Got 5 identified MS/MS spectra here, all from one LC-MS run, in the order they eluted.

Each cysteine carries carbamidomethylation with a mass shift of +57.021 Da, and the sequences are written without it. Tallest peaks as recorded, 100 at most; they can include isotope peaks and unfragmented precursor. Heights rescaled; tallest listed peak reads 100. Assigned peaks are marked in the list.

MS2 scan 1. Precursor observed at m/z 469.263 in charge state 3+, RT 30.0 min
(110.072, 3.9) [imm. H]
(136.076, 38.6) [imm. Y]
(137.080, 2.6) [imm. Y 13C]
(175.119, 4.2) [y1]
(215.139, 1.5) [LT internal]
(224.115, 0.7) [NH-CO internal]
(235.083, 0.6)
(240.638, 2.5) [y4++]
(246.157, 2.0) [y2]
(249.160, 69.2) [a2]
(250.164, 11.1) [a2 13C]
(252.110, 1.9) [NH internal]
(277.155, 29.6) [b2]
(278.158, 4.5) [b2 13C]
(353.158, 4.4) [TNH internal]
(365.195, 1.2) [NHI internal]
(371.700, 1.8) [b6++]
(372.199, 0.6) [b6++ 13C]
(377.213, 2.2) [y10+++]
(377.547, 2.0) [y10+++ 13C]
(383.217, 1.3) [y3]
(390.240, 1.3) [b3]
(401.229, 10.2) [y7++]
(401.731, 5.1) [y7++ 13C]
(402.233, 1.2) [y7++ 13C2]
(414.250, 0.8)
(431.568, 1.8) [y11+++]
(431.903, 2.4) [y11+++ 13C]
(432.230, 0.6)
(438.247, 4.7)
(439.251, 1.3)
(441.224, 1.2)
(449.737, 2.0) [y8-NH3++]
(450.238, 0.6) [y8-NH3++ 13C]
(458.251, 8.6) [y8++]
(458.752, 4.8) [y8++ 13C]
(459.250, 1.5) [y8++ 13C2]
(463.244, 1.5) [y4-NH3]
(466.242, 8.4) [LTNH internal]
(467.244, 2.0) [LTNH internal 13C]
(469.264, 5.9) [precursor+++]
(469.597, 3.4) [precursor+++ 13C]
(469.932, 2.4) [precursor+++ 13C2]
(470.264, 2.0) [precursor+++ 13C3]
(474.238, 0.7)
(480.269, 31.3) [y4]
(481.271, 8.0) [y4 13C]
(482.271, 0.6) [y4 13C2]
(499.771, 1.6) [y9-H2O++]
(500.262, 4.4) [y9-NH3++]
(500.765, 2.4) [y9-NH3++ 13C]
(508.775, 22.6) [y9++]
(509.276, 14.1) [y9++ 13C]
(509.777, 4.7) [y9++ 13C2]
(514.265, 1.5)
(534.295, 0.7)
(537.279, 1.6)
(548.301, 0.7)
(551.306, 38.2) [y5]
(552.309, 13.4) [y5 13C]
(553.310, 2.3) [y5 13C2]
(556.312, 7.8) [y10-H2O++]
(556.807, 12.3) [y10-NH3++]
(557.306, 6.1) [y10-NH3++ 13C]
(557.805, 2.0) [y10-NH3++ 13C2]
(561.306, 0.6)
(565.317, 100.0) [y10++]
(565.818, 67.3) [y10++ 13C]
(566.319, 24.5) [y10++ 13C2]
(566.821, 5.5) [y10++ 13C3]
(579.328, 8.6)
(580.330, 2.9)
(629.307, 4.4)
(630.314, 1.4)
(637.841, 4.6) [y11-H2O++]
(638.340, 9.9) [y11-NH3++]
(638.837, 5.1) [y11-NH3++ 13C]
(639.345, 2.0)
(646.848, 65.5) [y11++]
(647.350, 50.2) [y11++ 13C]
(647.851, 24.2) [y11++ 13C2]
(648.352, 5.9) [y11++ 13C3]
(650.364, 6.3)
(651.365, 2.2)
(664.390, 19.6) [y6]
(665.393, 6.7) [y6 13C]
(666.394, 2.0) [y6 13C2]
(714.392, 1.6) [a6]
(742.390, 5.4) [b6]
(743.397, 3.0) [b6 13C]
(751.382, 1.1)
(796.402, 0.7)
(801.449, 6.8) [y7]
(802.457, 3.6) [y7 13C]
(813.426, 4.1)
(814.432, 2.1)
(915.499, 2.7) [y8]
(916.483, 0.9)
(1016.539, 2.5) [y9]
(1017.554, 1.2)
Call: IYLTNHIAPHAR
Certainty: 0.99
Modifications: none | Formula: C64H100N20O16 | Backbone bonds with an ion: 11 of 11

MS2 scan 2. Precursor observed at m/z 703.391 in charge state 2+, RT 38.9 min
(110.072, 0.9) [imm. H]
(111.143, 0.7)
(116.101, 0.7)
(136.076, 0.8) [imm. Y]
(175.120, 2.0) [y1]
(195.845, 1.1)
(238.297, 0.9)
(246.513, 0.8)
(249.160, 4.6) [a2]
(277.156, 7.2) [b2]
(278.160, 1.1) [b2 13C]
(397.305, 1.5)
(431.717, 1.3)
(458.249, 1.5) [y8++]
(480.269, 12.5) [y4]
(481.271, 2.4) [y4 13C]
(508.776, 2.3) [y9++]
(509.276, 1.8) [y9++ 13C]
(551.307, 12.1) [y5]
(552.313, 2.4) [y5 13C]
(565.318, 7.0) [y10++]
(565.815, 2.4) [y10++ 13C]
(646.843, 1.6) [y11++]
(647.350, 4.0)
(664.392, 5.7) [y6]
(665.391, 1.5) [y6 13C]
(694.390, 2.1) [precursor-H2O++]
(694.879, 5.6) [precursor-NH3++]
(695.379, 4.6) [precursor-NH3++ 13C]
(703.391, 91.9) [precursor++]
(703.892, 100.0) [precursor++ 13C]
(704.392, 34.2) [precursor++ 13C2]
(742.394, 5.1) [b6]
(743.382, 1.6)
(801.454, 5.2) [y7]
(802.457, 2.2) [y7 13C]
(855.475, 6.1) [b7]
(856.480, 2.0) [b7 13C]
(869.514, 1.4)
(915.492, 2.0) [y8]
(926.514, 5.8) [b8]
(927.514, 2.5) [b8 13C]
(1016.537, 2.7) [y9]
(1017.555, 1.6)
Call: IYLTNHIAPHAR
Certainty: 0.99
Modifications: none | Formula: C64H100N20O16 | Backbone bonds with an ion: 9 of 11

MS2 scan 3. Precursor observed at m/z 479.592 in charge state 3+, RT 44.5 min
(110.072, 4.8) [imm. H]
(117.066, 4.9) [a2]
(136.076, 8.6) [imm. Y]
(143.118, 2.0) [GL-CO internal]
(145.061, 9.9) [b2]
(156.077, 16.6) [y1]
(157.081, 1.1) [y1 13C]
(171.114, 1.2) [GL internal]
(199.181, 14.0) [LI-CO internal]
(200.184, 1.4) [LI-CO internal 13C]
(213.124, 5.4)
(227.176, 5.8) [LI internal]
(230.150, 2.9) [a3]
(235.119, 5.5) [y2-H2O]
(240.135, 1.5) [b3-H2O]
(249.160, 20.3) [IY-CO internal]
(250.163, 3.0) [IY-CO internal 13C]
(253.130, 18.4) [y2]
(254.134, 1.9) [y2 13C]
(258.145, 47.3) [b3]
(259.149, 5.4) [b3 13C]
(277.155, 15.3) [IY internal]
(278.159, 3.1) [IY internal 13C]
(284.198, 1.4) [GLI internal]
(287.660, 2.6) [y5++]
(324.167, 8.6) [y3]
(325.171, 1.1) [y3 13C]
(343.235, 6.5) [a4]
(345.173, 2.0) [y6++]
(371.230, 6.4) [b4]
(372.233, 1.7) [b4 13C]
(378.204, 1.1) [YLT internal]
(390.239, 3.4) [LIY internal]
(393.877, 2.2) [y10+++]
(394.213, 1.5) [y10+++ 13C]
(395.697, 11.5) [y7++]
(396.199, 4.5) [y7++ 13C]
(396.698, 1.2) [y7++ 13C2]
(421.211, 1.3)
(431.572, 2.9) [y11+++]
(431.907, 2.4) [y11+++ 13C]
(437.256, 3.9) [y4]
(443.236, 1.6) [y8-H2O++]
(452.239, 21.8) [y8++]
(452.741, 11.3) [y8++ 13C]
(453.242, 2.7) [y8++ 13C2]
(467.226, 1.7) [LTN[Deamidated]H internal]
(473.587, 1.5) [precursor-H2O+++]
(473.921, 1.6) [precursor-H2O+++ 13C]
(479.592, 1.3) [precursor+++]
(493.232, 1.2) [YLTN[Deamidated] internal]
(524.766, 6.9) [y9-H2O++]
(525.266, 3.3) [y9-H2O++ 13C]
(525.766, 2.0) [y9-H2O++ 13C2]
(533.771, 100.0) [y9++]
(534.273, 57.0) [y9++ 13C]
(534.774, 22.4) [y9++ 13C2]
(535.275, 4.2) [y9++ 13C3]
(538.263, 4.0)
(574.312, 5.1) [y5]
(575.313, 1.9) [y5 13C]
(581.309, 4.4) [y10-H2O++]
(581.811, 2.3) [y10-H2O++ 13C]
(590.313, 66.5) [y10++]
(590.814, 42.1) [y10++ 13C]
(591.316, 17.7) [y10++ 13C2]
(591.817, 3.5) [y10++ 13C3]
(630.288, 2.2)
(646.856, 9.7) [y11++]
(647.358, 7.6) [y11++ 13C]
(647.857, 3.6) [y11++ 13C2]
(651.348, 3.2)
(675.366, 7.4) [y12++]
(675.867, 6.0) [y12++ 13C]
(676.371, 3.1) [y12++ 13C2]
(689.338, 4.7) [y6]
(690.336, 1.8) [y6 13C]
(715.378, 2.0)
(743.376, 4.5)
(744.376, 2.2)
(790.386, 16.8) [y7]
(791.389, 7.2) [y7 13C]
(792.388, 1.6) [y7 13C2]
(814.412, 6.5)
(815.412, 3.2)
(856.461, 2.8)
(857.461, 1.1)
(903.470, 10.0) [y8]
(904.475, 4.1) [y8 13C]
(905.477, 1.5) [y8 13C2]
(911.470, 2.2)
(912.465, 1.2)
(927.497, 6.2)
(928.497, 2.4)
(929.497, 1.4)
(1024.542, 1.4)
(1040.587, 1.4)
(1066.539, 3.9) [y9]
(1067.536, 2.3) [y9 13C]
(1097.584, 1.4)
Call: SGLIYLTN[Deamidated]HIAPH
Certainty: 0.99
Modifications: deamidation on N8 | Formula: C66H101N17O19 | Backbone bonds with an ion: 12 of 12

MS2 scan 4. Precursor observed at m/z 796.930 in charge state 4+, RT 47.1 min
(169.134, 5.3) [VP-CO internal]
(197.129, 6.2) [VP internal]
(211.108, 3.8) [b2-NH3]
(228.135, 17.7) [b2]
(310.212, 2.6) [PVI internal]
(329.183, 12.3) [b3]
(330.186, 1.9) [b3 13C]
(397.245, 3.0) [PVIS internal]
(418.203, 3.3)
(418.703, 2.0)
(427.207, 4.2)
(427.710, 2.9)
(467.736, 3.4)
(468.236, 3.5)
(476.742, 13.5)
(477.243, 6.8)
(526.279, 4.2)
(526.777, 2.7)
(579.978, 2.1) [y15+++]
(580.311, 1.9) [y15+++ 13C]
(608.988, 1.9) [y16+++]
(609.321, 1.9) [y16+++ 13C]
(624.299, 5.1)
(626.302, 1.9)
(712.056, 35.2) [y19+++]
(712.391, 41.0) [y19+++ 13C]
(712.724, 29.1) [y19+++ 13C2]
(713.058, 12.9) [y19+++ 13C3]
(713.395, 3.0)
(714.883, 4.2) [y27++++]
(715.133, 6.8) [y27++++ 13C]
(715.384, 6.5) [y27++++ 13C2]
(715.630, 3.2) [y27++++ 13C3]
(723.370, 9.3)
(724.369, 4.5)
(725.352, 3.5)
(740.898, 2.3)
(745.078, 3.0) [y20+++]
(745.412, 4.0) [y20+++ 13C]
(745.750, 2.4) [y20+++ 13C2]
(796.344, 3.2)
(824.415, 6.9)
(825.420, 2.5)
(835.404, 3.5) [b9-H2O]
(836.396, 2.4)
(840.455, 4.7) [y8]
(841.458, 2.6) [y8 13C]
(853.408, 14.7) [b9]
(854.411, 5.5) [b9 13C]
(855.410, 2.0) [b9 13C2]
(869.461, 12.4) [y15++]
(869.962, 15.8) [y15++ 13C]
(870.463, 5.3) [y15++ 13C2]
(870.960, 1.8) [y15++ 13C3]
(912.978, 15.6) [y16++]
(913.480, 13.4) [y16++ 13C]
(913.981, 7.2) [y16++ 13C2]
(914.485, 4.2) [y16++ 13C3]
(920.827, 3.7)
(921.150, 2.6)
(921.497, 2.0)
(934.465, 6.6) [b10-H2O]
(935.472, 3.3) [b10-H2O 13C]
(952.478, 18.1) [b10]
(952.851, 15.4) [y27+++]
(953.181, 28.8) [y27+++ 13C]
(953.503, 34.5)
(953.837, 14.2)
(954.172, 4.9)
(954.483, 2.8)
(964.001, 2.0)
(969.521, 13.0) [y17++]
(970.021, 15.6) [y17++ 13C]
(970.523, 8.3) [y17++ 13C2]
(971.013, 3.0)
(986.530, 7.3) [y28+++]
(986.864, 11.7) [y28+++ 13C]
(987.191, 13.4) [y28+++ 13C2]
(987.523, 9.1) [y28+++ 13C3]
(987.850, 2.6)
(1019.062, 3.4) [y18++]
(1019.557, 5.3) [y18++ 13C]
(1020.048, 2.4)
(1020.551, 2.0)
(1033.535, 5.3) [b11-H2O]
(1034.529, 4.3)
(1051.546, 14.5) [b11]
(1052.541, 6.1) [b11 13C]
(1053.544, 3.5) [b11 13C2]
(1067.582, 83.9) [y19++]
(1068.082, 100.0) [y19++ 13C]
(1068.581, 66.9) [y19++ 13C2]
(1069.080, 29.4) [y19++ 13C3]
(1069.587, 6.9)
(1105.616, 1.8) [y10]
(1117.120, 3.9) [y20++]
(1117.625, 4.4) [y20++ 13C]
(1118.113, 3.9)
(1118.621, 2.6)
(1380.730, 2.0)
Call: VQTPPGGSEVVPVISPMYQLHKPLAEGTPR
Certainty: 0.90
Modifications: none | Formula: C143H230N38O42S | Backbone bonds with an ion: 11 of 29

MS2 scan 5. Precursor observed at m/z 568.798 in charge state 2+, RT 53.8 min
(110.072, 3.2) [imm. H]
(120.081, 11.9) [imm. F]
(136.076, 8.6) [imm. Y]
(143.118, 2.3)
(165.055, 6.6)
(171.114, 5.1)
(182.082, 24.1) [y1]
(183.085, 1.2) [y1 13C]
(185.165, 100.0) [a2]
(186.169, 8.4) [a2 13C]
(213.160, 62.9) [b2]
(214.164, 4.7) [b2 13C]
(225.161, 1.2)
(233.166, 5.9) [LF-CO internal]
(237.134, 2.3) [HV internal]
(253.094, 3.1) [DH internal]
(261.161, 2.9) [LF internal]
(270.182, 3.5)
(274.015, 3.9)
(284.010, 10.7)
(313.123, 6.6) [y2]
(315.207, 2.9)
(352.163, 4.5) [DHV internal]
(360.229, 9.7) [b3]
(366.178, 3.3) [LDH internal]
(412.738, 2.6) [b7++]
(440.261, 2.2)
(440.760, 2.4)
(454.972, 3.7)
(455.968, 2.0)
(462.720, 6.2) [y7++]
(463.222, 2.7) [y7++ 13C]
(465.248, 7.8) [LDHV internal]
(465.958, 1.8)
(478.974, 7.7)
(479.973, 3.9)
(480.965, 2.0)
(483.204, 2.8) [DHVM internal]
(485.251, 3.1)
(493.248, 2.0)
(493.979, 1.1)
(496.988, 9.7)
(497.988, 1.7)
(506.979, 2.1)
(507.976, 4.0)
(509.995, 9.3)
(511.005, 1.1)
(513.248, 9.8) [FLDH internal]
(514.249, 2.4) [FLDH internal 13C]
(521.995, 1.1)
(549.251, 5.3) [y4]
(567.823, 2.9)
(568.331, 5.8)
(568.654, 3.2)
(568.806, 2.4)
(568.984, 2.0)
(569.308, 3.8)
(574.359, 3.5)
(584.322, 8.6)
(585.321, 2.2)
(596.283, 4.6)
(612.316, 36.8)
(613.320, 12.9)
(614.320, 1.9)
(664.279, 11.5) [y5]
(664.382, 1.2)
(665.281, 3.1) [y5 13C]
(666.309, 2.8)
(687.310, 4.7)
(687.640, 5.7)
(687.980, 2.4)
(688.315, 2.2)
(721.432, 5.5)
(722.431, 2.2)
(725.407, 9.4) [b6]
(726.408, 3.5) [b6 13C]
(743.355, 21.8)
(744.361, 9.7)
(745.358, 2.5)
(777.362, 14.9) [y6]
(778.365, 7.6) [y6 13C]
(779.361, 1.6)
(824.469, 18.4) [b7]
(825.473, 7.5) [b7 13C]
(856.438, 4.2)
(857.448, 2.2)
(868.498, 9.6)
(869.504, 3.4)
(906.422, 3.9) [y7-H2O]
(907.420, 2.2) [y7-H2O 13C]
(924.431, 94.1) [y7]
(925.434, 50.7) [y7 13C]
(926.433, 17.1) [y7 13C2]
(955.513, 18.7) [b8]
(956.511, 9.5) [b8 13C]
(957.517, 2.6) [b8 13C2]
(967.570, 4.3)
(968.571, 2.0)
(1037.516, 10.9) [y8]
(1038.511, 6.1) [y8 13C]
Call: VLFLDHVMY
Certainty: 0.99
Modifications: none | Formula: C55H81N11O13S | Backbone bonds with an ion: 8 of 8

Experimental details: Species: Homo sapiens. Note that fragmentation was by HCD.